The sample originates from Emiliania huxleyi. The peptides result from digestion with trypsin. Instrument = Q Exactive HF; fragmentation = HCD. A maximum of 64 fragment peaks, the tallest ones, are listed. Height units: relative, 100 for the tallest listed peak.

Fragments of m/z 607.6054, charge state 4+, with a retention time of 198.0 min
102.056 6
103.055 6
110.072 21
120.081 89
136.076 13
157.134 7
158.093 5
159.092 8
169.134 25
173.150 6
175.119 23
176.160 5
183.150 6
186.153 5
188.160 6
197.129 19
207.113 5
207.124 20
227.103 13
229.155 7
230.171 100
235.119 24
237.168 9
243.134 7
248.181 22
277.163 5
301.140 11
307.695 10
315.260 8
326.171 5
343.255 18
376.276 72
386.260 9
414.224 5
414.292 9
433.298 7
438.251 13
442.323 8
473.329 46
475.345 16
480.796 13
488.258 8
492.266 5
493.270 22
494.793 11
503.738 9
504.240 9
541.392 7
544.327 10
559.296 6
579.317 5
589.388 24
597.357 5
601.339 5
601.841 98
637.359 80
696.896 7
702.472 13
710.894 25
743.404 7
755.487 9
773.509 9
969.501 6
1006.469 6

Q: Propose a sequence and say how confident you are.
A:
#1 [TMT6plex]-LRDFNIVDAFPHAINVK[TMT6plex] (prob. 99%)

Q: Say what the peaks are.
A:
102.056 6 none
103.055 6 none
110.072 21 imm. H
120.081 89 imm. F
136.076 13 none
157.134 7 none
158.093 5 none
159.092 8 none
169.134 25 none
173.150 6 none
175.119 23 none
176.160 5 none
183.150 6 none
186.153 5 none
188.160 6 none
197.129 19 none
207.113 5 none
207.124 20 internal PH-CO
227.103 13 none
229.155 7 none
230.171 100 tag ion
235.119 24 internal PH
237.168 9 none
243.134 7 none
248.181 22 none
277.163 5 none
301.140 11 none
307.695 10 b3 2+
315.260 8 a1
326.171 5 none
343.255 18 b1
376.276 72 y1
386.260 9 none
414.224 5 none
414.292 9 none
433.298 7 none
438.251 13 b5 2+
442.323 8 none
473.329 46 none
475.345 16 y2
480.796 13 none
488.258 8 none
492.266 5 none
493.270 22 none
494.793 11 b6 2+
503.738 9 none
504.240 9 none
541.392 7 none
544.327 10 b7 2+
559.296 6 none
579.317 5 none
589.388 24 y3
597.357 5 b3-NH3
601.339 5 none
601.841 98 b8 2+
637.359 80 b9 2+
696.896 7 none
702.472 13 y4
710.894 25 b10 2+
743.404 7 none
755.487 9 none
773.509 9 y5
969.501 6 none
1006.469 6 none

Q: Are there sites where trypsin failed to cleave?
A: Total missed: 1 (after R2).